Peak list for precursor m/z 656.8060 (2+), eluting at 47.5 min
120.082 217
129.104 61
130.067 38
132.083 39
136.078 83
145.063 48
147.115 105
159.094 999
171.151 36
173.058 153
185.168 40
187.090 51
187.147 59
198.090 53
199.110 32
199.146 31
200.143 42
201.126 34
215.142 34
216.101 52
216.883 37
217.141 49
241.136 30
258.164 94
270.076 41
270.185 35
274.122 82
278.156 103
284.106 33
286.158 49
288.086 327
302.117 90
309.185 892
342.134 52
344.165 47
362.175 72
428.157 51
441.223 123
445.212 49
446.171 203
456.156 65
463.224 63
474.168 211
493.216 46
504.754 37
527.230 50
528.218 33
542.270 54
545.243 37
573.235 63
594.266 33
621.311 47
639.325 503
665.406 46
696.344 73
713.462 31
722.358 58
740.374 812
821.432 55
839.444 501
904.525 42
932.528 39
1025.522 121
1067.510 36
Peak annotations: 147.115: y(1); 278.156: y(2); 441.223: y(3); 542.270: y(4); 639.325: y(5); 740.374: y(6); 839.444: y(7); 1025.522: y(8); 173.058: b(2); 288.086: b(3); 474.168: b(4); 573.235: b(5); 129.104: y(1)-H2O; 621.311: y(5)-H2O; 722.358: y(6)-H2O; 362.175: y(6)-NH3²⁺; 821.432: y(7)-H2O; 504.754: y(8)-NH3²⁺; 270.076: b(3)-H2O; 456.156: b(4)-H2O; 145.063: a(2); 446.171: a(4); 545.243: a(5); 199.110: TP internal; 201.126: VT internal; 258.164: WV-CO internal; 274.122: DW-CO internal; 286.158: WV internal; 302.117: DW internal; 463.224: TPTY internal; 493.216: PTYM internal; 136.078: immonium Y; 159.094: immonium W
Candidate peptides:
* DGDWVTPTYMK	99%
PTMs: none
Chemical formula: C59H85N13O19S
Share of listed intensity explained: 70%
Observed mass: 1311.597 Da
Stretches of unproven order: D1-G2

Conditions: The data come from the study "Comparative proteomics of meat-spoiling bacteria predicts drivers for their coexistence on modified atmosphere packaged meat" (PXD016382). Sample conditions: material: bacterial cells; medium: meat simulation medium; time: exponential growth phase. Protein digestion was performed with trypsin. The instrument was Q Exactive HF-X, and the fragmentation method was HCD.